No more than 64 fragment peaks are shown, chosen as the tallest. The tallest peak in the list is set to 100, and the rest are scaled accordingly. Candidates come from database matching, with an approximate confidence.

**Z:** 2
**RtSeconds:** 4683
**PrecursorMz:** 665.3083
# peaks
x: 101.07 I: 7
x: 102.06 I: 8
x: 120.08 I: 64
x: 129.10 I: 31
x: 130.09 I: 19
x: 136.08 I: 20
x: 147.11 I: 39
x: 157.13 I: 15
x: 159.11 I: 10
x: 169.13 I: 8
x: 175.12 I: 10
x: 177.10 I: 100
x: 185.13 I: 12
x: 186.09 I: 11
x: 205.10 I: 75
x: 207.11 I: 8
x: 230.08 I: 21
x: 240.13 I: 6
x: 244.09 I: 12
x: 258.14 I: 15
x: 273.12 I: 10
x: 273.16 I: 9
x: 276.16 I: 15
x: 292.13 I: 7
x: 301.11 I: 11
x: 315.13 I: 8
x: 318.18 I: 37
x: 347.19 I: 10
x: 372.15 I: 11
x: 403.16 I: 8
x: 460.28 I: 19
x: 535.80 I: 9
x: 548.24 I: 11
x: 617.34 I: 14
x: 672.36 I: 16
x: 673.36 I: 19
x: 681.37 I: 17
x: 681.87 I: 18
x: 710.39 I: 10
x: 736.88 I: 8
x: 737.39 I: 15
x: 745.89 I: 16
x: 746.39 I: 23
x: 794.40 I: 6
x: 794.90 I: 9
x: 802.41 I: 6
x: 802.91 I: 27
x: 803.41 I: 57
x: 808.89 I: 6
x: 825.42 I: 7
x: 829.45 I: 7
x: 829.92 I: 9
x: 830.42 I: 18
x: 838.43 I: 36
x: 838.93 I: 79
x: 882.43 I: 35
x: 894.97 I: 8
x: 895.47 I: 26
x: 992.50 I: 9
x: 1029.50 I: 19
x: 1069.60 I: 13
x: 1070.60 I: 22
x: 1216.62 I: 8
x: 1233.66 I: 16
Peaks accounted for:
ion	m/z
immonium F	120.08
y8	882.43
b3	230.08
y9	1029.50
b4	301.11
y6	710.39
a4	273.12
y1	175.12
Best hit: GGDAFGDTSFLSR
Est. probability: 90%
Other possibilities: none
Molecular formula: C57H84N16O21
Theoretical neutral mass: 1328.5997 Da
Mass error: +1.8 ppm
Bonds covered: 5 of 12
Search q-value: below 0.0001
Residues whose order the peaks leave open: G1-D3, G6-D7, T8-S12
Probable second peptide in the scan: GFLANEQYGALRPDLAEK [z=3] - y1 147.11, b2 205.10, y2 276.16, b3 318.18, y3 347.19, y4 460.28, y6 672.36, y10 1069.60

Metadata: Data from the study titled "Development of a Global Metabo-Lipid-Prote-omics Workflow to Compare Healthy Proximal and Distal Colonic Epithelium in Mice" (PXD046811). Sample source (organism): Mus musculus. The sample: genotype: wild type; health: healthy. Protease: trypsin. Run on Q Exactive HF-X, fragmented with HCD.